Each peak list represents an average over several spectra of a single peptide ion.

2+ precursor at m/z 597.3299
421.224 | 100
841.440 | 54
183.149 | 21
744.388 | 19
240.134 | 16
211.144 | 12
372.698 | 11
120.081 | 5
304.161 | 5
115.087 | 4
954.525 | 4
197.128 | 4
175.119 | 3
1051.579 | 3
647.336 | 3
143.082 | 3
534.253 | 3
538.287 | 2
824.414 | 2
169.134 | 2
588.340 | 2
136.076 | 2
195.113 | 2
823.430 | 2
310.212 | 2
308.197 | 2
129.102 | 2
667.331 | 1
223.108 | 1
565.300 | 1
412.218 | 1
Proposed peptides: {"[Carbamyl]-VPLPPLTEER": "99%"}
Elemental formula: C53H88N14O17
Calculated monoisotopic mass: 1192.6452 Da
Organism: Escherichia coli
Residues the ladder does not order: T7-E8
Explained peaks: a(1)+ at 115.09, b(1)+ at 143.08, y(1)+ at 175.12, internal PL-CO at 183.15, internal PP at 195.11, internal PL at 211.14, b(2)+ at 240.13, y(2)+ at 304.16, internal PLP at 308.20, y(6)++ at 372.70, y(7)-H2O++ at 412.22, y(7)++ at 421.22, y(4)+ at 534.25, internal PPLTE at 538.29, y(5)+ at 647.34, internal PPLTEE at 667.33, y(6)+ at 744.39, y(7)-H2O+ at 823.43, y(7)-NH3+ at 824.41, y(7)+ at 841.44, y(8)+ at 954.53, y(9)+ at 1051.58

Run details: Source species: Escherichia coli. Precursor fragmentation: HCD.